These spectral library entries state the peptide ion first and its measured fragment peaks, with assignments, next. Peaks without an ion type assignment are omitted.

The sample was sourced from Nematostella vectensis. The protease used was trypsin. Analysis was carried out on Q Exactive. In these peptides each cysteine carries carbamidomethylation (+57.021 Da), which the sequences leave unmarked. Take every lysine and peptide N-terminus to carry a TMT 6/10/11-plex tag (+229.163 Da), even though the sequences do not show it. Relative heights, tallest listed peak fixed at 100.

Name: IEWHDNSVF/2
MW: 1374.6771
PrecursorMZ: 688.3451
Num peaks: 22
110.071 31 H immonium
120.080 7 F immonium
166.085 4 y1
202.081 3 int(NS)
230.076 5 int(DN)
230.169 12 tag ion
253.092 8 int(HD)
299.097 7 int(DNS-H2O)
315.258 4 a1
317.107 3 int(DNS)
343.253 8 b1
398.220 28 b4^2
472.295 38 b2
630.378 9 a3
658.373 25 b3
767.437 82 a4
795.432 11 b4
910.459 100 b5
1006.490 7 b6-H2O
1024.501 49 b6
1093.522 64 b7-H2O
1111.532 26 b7
Confidence: 0.99